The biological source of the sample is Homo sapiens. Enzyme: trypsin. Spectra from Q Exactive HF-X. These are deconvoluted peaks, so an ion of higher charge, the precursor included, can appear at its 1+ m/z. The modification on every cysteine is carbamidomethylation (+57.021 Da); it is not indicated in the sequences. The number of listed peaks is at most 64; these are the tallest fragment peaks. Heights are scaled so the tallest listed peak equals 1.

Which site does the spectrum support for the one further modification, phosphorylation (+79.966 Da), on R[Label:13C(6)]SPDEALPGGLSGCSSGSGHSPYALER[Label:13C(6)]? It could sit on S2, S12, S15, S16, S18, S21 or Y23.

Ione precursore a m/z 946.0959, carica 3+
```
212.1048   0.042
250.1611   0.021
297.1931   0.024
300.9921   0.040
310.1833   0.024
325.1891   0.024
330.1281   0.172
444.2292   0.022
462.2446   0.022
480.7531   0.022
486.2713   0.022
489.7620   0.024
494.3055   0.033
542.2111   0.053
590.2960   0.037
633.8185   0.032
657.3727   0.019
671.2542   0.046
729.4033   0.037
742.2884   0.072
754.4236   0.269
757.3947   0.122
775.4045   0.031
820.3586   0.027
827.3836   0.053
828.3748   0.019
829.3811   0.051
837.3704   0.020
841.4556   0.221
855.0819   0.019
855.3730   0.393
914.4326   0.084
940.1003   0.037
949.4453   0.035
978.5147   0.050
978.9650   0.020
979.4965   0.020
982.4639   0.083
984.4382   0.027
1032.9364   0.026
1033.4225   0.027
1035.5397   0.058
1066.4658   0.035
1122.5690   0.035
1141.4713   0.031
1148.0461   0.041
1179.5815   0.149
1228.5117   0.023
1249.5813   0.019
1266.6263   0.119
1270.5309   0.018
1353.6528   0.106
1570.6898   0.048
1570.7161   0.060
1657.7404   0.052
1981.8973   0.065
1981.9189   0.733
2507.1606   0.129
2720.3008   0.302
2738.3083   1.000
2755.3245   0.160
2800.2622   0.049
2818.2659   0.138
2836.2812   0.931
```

R[Label:13C(6)]S[Phospho]PDEALPGGLSGCSSGSGHSPYALER[Label:13C(6)], with S2 as the site. S2, not S12, is consistent with b2 at 330.1281, b7 at 855.3730 and y20 at 1981.9189. With the modification on S2 there is a fit to b2 at 330.1281, b7 at 855.3730 and y20 at 1981.9189; with it on S15 there is not. S2 accounts for b2 at 330.1281, b7 at 855.3730 and y20 at 1981.9189, which S16 cannot do.

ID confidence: confident, 99%
Fragment assignments: 310.1833 is y2 | 494.3055 is y4 | 657.3727 is y5 | 754.4236 is y6 | 841.4556 is y7 | 978.5147 is y8 | 489.7620 is y8++ | 1035.5397 is y9 | 1122.5690 is y10 | 1179.5815 is y11 | 590.2960 is y11++ | 1266.6263 is y12 | 633.8185 is y12++ | 1353.6528 is y13 | 1570.7161 is y15 | 1657.7404 is y16 | 829.3811 is y16++ | 914.4326 is y18++ | 1981.9189 is y20 | 1148.0461 is y23++ | 2507.1606 is y25 | 330.1281 is b2 | 542.2111 is b4 | 671.2542 is b5 | 742.2884 is b6 | 855.3730 is b7 | 1066.4658 is b10 | 1570.6898 is b15 | 480.7531 is y8-H2O++ | 1249.5813 is y12-NH3 | 982.4639 is y20-H2O++ | 444.2292 is b4-H3PO4 | 757.3947 is b7-H3PO4 | 837.3704 is b7-H2O | 820.3586 is b16-H2O++ | 949.4453 is b20-H3PO4++ | 1032.9364 is b21-H2O++ | 1033.4225 is b21-NH3++ | 827.3836 is a7 | 940.1003 is p-H2O+++ | 2836.2812 is p | 212.1048 is internal PGG | 325.1891 is internal LPGG